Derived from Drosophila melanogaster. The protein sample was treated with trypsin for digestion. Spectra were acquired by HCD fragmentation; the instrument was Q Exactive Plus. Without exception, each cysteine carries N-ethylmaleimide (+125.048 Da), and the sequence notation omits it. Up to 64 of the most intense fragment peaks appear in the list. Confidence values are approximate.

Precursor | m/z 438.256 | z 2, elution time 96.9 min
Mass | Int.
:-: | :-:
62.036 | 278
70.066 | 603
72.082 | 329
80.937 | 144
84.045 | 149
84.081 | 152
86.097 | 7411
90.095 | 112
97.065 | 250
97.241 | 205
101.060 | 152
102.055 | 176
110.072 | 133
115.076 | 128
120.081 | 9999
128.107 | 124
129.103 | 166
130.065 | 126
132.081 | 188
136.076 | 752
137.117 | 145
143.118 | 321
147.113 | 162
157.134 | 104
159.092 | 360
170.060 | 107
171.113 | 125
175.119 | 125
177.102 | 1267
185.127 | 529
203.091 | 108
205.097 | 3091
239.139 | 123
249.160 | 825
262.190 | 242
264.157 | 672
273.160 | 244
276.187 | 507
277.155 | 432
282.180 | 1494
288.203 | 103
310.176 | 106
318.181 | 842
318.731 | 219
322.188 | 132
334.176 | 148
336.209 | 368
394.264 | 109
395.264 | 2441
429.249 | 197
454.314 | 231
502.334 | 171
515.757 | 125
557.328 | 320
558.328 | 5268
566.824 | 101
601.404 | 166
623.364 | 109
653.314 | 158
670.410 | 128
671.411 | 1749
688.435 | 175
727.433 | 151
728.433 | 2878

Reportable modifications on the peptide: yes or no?
Modified: yes (a heavy SILAC label on R7).

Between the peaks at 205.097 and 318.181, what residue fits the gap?
The observed gap, 113.084, agrees with the residue mass of leucine or isoleucine (L/I), 113.084.

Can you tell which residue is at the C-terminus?
Arginine (R)

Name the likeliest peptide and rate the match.
FGLYLPR[+10.0083] (very strong)

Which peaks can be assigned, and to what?
185.13 y1; 282.18 y2; 395.26 y3; 558.33 y4; 671.41 y5; 336.21 y5++; 728.43 y6; 205.10 b2; 318.18 b3; 177.10 a2; 429.25 precursor-H2O++; 143.12 GL-CO internal; 171.11 GL internal; 249.16 LY-CO internal; 277.16 LY internal; 334.18 GLY internal; 70.07 P immonium; 86.10 L/I immonium; 120.08 F immonium; 136.08 Y immonium

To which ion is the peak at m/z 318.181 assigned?
The peak at m/z 318.181 belongs to b3, i.e. the first 3 residues (FGL), charge 1+.

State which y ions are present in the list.
y1, y2, y3, y4, y5 and y6.

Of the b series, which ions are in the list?
b2 and b3.